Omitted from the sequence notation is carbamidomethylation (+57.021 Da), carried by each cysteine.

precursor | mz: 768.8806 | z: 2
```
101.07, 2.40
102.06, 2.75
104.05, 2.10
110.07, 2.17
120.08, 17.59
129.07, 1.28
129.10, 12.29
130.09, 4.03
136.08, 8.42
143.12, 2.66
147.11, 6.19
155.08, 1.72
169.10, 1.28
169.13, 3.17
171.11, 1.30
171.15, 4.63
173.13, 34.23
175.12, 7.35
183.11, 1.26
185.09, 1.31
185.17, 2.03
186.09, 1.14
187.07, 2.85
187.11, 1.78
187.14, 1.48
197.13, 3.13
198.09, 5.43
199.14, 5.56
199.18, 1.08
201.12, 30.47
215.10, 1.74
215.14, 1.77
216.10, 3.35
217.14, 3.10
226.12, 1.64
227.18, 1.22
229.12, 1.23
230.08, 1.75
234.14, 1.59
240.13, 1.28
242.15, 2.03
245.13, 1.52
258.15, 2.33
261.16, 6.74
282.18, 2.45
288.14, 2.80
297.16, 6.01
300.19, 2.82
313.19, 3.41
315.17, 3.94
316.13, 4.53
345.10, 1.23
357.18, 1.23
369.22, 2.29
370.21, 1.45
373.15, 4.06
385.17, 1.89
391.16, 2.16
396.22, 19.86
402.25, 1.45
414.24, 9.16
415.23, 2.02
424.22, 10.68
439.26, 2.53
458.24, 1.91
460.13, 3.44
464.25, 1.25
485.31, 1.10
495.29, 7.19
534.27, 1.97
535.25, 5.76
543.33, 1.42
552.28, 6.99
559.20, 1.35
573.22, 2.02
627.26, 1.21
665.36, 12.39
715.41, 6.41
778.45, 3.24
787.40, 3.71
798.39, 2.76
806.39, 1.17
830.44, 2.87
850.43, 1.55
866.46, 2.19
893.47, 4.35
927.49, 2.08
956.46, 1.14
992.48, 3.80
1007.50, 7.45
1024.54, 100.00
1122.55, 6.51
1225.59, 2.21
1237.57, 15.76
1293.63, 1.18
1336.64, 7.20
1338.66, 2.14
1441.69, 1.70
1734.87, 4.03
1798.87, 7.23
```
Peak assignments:
101.07 Q immonium
129.10 y1-H2O
130.09 y1-NH3
136.08 Y immonium
147.11 y1
173.13 a2
183.11 b2-H2O
201.12 b2
261.16 y2
282.18 b3-H2O
300.19 b3
345.10 DND internal
424.22 y3
460.13 DNDD internal
534.27 y4-H2O
535.25 y4-NH3
552.28 y4
627.26 b6-NH3
665.36 y5
778.45 y6
893.47 y7
1122.55 y9
1237.57 y10
1336.64 y11
Proposed peptides:
* SLVDNDDILQYNK (99%)
Modified residues: none
Calculated monoisotopic mass: 1535.7468 Da
Precursor error: -0.1 ppm
Share of listed intensity explained: 36%
Bonds covered: 10 of 12
Taxon: Trypanosoma brucei
Precursor neutral mass: 1535.747 Da

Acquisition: Taxon: Trypanosoma brucei. BioID streptavidin enrichment; short SDS-PAGE single band, reduction, alkylation, in-gel trypsin digest; nanoLC C18 108 min gradient on Q Exactive, positive mode, top-12 data-dependent HCD. The proteins underwent trypsin digestion. The peptides were measured on Q Exactive. Multiply charged fragments may be listed at their singly charged m/z, since the data were charge-deconvoluted.